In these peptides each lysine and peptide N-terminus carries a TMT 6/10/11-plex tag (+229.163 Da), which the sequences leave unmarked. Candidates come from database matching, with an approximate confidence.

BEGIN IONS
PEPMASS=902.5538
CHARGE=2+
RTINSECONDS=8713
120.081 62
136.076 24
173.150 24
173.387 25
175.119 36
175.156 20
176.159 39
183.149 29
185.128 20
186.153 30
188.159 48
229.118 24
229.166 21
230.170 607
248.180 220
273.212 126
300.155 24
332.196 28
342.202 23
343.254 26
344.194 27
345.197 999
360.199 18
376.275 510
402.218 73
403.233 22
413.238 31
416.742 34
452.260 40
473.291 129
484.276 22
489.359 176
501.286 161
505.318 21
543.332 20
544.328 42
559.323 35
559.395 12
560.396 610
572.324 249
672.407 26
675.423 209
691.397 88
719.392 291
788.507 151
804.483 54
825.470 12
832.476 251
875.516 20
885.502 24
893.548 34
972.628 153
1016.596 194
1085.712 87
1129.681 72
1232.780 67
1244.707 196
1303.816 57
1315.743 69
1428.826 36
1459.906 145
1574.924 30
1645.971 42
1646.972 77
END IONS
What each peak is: 345.197 = b1, 560.396 = y3, 230.170 = tag ion, 376.275 = y1, 719.392 = b5, 832.476 = b6, 572.324 = b4, 675.423 = y4, 1244.707 = b10, 1016.596 = b8, 489.359 = y2, 501.286 = b3, 972.628 = y7, 788.507 = y5, 1459.906 = y12, 473.291 = a3, 691.397 = a5, 1085.712 = y8, 402.218 = b2, 1129.681 = b9, 1315.743 = b11, 1232.780 = y9, 120.081 = Imm-F, 1303.816 = y10, 804.483 = a6, 544.328 = a4, 1428.826 = b12, 893.548 = prec-H2O++, 413.238 = internal ALID, 332.196 = internal AFL, 300.155 = internal IDA, 229.118 = internal ID, 885.502 = b7-H2O, 342.202 = internal LID, 403.233 = internal AFLA, 185.128 = internal LA
Proposed peptide: DGVAFLALIDAIK
Confidence in the match: 0.99
Modified residues: only the fixed ones
Formula: C79[13C]8H144N16[15N]2O22

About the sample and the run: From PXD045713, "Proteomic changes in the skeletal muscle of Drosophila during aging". This sample is of Drosophila melanogaster origin. Conditions of this sample: run type: fraction series; strain: w1118; material: thorax (skeletal muscle), male; mixed conditions: age 1 week and 8 weeks; fraction: 11. The sample was digested using trypsin. Precursors were fragmented using HCD; instrument: Orbitrap Fusion.